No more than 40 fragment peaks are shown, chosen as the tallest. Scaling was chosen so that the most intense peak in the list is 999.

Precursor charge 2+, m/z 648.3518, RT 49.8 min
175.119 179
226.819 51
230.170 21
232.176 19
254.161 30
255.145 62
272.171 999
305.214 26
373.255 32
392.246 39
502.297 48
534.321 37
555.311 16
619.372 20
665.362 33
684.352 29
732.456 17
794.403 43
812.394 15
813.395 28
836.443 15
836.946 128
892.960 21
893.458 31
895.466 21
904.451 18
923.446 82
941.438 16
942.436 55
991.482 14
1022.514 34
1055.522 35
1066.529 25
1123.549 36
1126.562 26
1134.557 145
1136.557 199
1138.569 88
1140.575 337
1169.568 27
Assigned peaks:
y1 +R	175.119
y3 +VV	373.255
y4 +E	502.297
y8	904.451
b1 +[+304.2071]-S	392.246
b3 +AA	534.321
b4 +M	665.362
b5 +E	794.403
b6 +E	923.446
b7 +V	1022.514
tag ion	305.214
Putative peptide: [+304.2071]-SAAMEEVVR
Match confidence: almost certain, 99%
Close rivals: none found
Modified residues: a TMTpro tag on the N-terminus
Chemical formula: C48[13C]7H95N13[15N]2O18S
Mass error: +1.1 ppm
Explained intensity: 18%
Cleavages seen: 7 of 8
Precursor neutral mass: 1294.689 Da
Residues whose order the peaks leave open: none
Probably mixed in: [+304.2071]-SYEEELAK[+304.2071]DPR (3+, m/z 649.02): y2 272.171, b2 555.311, b3 684.352, b4 813.395, b5 942.436, b6 1055.522, b7 1126.562

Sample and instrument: The protease used was trypsin. The measurements were made on Orbitrap Fusion Lumos.